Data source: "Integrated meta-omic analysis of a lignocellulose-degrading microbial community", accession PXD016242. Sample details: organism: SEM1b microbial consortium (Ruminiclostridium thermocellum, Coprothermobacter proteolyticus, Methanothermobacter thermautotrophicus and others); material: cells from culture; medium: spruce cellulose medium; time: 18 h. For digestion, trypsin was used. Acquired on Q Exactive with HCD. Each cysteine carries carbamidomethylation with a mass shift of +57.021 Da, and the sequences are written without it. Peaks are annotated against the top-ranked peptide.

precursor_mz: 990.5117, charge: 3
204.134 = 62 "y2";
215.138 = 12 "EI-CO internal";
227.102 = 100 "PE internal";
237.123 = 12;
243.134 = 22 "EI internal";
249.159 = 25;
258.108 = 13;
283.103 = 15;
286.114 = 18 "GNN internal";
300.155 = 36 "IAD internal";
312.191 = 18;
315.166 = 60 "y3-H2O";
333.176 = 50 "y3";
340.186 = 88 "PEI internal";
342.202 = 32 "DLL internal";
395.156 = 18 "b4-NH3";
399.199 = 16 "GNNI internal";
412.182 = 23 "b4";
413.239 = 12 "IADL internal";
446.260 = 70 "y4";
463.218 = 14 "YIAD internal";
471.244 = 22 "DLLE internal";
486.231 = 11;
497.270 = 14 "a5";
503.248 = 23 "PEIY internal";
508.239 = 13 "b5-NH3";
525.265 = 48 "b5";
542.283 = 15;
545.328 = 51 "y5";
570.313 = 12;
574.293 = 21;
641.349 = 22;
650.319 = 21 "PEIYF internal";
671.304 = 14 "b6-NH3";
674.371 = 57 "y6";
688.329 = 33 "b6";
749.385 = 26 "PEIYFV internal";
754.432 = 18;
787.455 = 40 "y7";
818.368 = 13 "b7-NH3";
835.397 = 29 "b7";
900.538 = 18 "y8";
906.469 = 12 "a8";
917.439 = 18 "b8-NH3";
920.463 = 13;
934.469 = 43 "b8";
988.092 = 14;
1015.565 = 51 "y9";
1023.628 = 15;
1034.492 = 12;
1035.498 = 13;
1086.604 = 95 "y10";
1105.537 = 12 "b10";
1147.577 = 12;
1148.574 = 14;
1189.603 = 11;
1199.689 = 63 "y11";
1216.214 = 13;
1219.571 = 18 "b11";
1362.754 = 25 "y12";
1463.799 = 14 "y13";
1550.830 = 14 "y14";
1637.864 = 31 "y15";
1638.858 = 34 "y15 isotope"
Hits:
1. NAPEIYFVGNNISSTYIADLLEVIEGK (99%)
Formula: C135H209N31O44
Calculated monoisotopic mass: 2968.5070 Da
Error: +2.1 ppm
Intensity explained: 83%
Bond coverage: 21 of 26
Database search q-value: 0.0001
Organism: Acetivibrio thermocellus